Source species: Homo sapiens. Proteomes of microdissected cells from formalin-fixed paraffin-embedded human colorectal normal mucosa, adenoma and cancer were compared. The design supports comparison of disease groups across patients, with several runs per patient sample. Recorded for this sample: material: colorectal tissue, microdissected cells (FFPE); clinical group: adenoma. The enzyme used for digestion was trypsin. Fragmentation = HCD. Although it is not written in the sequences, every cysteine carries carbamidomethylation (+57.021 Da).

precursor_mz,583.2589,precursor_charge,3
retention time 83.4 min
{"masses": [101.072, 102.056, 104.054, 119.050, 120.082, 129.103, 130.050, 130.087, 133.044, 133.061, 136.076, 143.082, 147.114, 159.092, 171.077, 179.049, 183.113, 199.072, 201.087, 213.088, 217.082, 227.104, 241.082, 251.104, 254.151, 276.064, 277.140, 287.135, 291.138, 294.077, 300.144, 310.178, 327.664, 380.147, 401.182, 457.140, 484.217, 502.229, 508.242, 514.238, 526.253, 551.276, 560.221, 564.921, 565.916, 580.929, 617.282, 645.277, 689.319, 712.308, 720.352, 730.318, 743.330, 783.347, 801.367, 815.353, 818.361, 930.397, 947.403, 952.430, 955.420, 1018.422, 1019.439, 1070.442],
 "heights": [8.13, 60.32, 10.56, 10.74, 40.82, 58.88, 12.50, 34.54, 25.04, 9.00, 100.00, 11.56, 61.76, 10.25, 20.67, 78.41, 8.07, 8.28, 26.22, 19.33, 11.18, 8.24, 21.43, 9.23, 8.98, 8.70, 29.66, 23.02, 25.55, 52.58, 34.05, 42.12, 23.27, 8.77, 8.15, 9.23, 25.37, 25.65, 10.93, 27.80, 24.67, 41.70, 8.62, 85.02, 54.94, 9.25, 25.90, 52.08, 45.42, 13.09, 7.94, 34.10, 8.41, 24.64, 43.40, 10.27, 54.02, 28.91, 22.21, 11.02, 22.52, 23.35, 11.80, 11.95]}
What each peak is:
y1: 147.114
y2: 310.178
y4: 526.253
y5: 689.319
y6: 818.361
y7: 947.403
b3: 401.182
b4: 502.229
b5++: 300.144
b6: 730.318
b7: 801.367
b8: 930.397
y1-H2O: 129.103
y1-NH3: 130.087
y4-H2O: 508.242
b4-H2O: 484.217
b5-H2O++: 291.138
b6-H2O: 712.308
b7-H2O: 783.347
a1: 102.056
a2: 217.082
int AE: 201.087
int YS: 251.104
int EYS: 380.147
imm. M: 104.054
imm. Y: 136.076
Match: EDRTPMAEEYSEYK [secure, 99%]
PTMs: none
Elemental formula: C74H110N18O29S
Monoisotopic mass: 1746.7407 Da
Explained intensity: 50%
Bonds covered: 10 of 13
Taxon: Homo sapiens
Measured neutral mass: 1746.755 Da
Residues the ladder does not order: E1-R3, S11-E12